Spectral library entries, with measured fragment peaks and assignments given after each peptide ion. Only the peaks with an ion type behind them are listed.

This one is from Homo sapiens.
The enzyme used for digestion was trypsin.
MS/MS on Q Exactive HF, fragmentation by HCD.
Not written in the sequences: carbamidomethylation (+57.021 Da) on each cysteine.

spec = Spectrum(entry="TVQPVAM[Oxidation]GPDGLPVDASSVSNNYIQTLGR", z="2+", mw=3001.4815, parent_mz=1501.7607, mz=[232.141, 268.166, 325.187, 329.183, 345.225, 415.201, 426.235, 446.273, 472.223, 574.332, 596.341, 679.380, 687.416, 725.364, 743.377, 800.403, 850.477, 964.523, 1078.561, 1118.590, 1164.573, 1165.592, 1182.583, 1183.587, 1264.667, 1337.666, 1351.701, 1352.701, 1438.731, 1439.734, 1492.750, 1493.732, 1509.773, 1510.768, 1624.798, 1625.800, 1803.908, 1934.020, 1935.009, 2203.110, 2260.137], intensity=[53, 12, 16, 27, 21, 23, 8, 36, 10, 53, 14, 7, 27, 9, 27, 11, 22, 22, 19, 13, 17, 100, 31, 33, 18, 9, 33, 36, 37, 45, 8, 13, 69, 91, 46, 64, 34, 10, 23, 16, 31], assignment=["y_2", "PVA internal", "VQP internal", "b_3", "y_3", "PVAM[Oxidation] internal", "b_4", "y_4", "PVAM[Oxidation]G internal", "y_5", "b_6", "b_7-CH4SO", "y_6", "b_7-H2O", "b_7", "b_8", "y_7", "y_8", "y_9", "b_12-CH4SO", "b_12-H2O", "y_10", "b_12", "b_12 M+1", "y_11", "y_26 2+", "y_12", "y_12 M+1", "y_13", "y_13 M+1", "prec-H2O 2+", "b_15", "y_14", "y_14 M+1", "y_15", "y_15 M+1", "y_17-NH3", "y_18", "y_18 M+1", "y_21", "y_22"])
How sure: confident